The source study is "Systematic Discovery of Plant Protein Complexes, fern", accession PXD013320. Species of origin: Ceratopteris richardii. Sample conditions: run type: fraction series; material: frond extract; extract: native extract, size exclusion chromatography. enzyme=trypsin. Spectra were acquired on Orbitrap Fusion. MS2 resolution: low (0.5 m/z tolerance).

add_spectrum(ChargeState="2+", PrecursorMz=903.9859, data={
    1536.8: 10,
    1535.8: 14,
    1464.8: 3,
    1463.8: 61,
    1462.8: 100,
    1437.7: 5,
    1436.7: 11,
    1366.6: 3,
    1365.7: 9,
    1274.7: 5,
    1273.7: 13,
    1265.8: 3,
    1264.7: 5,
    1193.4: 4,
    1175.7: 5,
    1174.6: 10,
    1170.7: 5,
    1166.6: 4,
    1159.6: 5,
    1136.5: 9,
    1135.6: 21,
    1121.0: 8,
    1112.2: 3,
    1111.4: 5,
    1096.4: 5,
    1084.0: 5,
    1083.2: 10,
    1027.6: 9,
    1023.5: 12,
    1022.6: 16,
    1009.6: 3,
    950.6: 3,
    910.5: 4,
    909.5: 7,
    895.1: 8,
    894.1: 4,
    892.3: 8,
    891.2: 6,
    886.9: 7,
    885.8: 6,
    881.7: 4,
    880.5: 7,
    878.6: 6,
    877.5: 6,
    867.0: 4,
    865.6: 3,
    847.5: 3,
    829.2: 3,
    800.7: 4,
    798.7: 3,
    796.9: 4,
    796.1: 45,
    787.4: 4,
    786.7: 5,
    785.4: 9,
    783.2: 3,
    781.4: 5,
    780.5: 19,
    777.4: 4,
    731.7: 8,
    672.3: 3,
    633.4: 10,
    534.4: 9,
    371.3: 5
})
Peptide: SEKPTELLEFVYVPR (confidence 0.99)
PTMs: none
Theoretical neutral mass: 1805.9564 Da
Error: +0.5 ppm
Bonds covered: 12 of 14
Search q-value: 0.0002
Source protein: Lipoxygenase (KP509_04G085100, A0A8T2UYV8)
Position in protein: 325-339
Neutral mass: 1805.957 Da
Order taken from the database: S1-E2, P14-R15
Peaks accounted for:
m/z 371.3: y3
m/z 534.4: y4
m/z 633.4: y5
m/z 672.3: b6
m/z 780.5: y6
m/z 781.4: y6+i
m/z 785.4: b7
m/z 796.1: y13^2
m/z 880.5: b8-18
m/z 895.1: p-18^2
m/z 909.5: y7
m/z 910.5: y7+i
m/z 1009.6: b9-18
m/z 1022.6: y8
m/z 1023.5: y8+i
m/z 1027.6: b9
m/z 1135.6: y9
m/z 1136.5: y9+i
m/z 1174.6: b10
m/z 1175.7: b10+i
m/z 1264.7: y10
m/z 1265.8: y10+i
m/z 1273.7: b11
m/z 1274.7: b11+i
m/z 1365.7: y11
m/z 1366.6: y11+i
m/z 1436.7: b12
m/z 1437.7: b12+i
m/z 1462.8: y12
m/z 1463.8: y12+i
m/z 1535.8: b13
m/z 1536.8: b13+i